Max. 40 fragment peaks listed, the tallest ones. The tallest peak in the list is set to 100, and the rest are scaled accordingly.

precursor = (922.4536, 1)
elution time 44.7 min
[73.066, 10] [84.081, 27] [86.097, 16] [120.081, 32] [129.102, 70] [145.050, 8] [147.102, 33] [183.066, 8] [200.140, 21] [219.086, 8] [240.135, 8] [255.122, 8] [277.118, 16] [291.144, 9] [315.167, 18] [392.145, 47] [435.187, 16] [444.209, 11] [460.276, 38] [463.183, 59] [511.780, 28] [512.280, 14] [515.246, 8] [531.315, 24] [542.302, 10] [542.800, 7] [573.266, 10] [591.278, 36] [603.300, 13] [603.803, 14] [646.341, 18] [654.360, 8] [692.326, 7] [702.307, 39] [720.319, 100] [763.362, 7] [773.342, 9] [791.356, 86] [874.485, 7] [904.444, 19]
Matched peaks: immonium K-NH3 84.08 | immonium L/I 86.10 | immonium F 120.08 | internal-AK 200.14 | b2+ 277.12 | internal-DAK 315.17 | b3+ 392.15 | a4+ 435.19 | internal-EDAK 444.21 | y4+ 460.28 | b4+ 463.18 | y5+ 531.32 | b5-H2O+ 573.27 | b5+ 591.28 | y6+ 646.34 | a6+ 692.33 | b6-H2O+ 702.31 | b6+ 720.32 | a7+ 763.36 | b7-H2O+ 773.34 | b7+ 791.36 | precursor-H2O+ 904.44
Match: FEDAKEAL [0.99]
PTMs: none
Monoisotopic mass: 921.4444 Da
Explained intensity: 71%
Bonds covered: 6 of 7
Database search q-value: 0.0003
From protein: Nucleolin (NCL, P19338)
Location: 533-540
Order not shown by the fragments: F1-E2

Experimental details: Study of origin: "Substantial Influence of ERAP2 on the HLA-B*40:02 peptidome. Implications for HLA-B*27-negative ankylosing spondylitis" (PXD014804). organism=Homo sapiens. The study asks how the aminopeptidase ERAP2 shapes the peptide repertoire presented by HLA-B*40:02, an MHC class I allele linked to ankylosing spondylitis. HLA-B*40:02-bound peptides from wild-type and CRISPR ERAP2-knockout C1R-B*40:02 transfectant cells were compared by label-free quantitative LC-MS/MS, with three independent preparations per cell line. Digestion enzyme: none used. Tandem mass spectra were obtained on Q Exactive by means of HCD fragmentation.